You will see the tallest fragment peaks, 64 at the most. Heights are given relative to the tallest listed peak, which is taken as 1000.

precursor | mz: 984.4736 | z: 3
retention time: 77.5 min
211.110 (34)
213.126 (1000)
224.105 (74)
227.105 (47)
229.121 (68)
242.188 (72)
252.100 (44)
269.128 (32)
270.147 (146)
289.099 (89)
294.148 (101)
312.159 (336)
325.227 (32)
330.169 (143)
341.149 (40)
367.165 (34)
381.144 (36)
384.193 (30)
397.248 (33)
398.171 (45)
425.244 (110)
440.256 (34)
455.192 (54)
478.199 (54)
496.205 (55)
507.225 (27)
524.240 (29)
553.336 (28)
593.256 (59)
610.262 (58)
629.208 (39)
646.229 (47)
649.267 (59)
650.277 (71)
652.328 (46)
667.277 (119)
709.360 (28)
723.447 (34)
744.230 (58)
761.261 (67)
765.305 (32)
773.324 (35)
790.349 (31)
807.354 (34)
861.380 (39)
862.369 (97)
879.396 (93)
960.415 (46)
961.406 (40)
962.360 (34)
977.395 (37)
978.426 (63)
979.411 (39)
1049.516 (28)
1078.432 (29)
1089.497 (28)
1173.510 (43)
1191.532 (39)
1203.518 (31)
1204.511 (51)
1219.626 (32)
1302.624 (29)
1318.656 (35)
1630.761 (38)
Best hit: EVTIC(+57.02)QNNEDFAVLKPVDPDGPENGPP, probability 90%
Calculated mass: 2950.3655 Da | Precursor mass error: +11.3 ppm | Matched intensity: 61% | Backbone bonds with an ion: 7 of 26 | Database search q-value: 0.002 | From protein: Desmocollin-1 (DSC1, Q08554) | Residues: 580-606 | Protein's organism: Homo sapiens | Measured neutral mass: 2950.399 Da | Cleavage: one end was not made by the enzyme | Stretches of unproven order: E1-V2, I4-D10, F11-D18, P19-E23
Ions assigned: [(213.126, "y2"), (270.147, "y3"), (384.193, "y4"), (879.396, "y9"), (229.121, "b2"), (330.169, "b3"), (1203.518, "b10"), (367.165, "y4-17"), (496.205, "y5-17"), (861.380, "y9-18"), (862.369, "y9-17"), (977.395, "y10-17"), (1173.510, "y12-17"), (1302.624, "y24-18^2"), (211.110, "b2-18"), (312.159, "b3-18"), (425.244, "b4-18"), (227.105, "int PE"), (242.188, "int LK"), (269.128, "int NGP"), (289.099, "int C(+57.02)Q"), (325.227, "int KPV"), (341.149, "int PEN"), (398.171, "int GPEN"), (440.256, "int KPVD"), (524.240, "int PVDPD")]

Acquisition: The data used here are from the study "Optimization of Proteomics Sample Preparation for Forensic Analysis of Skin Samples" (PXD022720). In terms of species, the sample is from Homo sapiens. Pooled skin (3 mg) lysed in RapiGest or ProteaseMAX in ammonium bicarbonate by sonication and heating; DTT reduction, iodoacetamide alkylation, trypsin digestion 3 or 16 h at 37 or 50 °C; analysed on a Q Exactive. Experimental condition: material: epidermal skin (pooled from donors); extract: ProteaseMAX surfactant; time: 16 h trypsin digestion; digestion temperature: 37 °C. Digestion enzyme: trypsin. Spectrometer: Q Exactive.